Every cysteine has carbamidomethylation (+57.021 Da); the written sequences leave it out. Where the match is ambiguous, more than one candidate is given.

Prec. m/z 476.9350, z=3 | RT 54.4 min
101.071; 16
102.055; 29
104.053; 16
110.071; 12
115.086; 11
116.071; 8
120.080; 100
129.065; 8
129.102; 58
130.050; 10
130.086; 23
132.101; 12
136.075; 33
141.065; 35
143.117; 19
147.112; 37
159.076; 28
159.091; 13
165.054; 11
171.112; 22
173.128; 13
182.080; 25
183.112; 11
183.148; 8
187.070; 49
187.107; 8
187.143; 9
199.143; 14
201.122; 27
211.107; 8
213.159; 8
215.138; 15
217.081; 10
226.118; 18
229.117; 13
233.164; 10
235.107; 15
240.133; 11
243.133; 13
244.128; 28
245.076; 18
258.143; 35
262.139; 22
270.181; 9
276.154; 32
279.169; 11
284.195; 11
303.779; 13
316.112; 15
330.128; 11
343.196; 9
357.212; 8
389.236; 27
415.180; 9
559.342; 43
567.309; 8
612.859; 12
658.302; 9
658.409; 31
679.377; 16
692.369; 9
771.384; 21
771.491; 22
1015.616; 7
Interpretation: ADEVDKIVAVIEK
Confidence: almost certain
Mods: none | Chemical formula: C63H109N15O22 | Calculated monoisotopic mass: 1427.7872 Da | Cleavages seen: 10 of 12 | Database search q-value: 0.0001 | Peptide ends: one end was not made by the enzyme | Residues whose order the peaks leave open: D5-K6, A9-V10
Peaks accounted for: immonium E (102.06) | y1-H2O (129.10) | y1-NH3 (130.09) | y1 (147.11) | a2 (159.08) | b2 (187.07) | y2-H2O (258.14) | int(VAV) (270.18) | y2 (276.15) | int(IVA) (284.20) | b3 (316.11) | int(VDK) (343.20) | int(DKI) (357.21) | y3 (389.24) | b4 (415.18) | y5 (559.34) | y11-H2O^2+ (612.86) | b6 (658.30) | y6 (658.41) | y12^2+ (679.38) | b7 (771.38) | y7 (771.49)

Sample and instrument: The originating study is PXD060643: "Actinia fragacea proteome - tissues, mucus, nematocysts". organism=Actinia fragacea. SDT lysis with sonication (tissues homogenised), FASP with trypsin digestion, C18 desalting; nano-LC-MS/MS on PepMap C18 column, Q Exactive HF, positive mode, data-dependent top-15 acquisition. Sample details: extract: SDT buffer protein extract, trypsin digest. Proteins were cut into peptides with trypsin. Acquisition details: instrument Q Exactive HF, fragmentation HCD.